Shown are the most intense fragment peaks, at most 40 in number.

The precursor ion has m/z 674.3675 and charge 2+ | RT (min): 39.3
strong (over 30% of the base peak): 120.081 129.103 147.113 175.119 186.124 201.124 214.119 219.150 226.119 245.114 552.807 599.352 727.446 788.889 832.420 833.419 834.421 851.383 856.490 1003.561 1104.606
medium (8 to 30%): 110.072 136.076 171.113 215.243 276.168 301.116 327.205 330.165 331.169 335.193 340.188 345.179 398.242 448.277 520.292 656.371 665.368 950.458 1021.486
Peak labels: y1 +R 175.12 | y5 599.35 | y6 +K 727.45 | y7 +E 856.49 | y8 +F 1003.56 | y9 +T 1104.61 | y9(2+) 552.81 | b4 345.18 | b3-H2O 226.12 | precursor-H2O(2+) 665.37 | immonium F 120.08
Interpretation: GSVTFEKPEVVR - 99%
Calculated mass: 1346.7194 Da
Precursor mass error: +0.8 ppm
Share of listed intensity explained: 32%
Bonds covered: 6 of 11
Protein: Uncharacterized protein (Esi_0115_0034, D7FHY2)
Species: Ectocarpus siliculosus
Observed mass: 1346.720 Da
Order taken from the database: G1-V3, P8-V11

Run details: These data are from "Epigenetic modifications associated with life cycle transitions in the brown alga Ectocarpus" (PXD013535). The material is from Ectocarpus siliculosus. Experimental condition: strain: Ec32; material: histones from isolated nuclei; extract: acid-extracted histones, SDS-PAGE gel band, protease digest. The peptides come from proteins digested with trypsin. Spectra were recorded on Q Exactive HF-X using HCD fragmentation.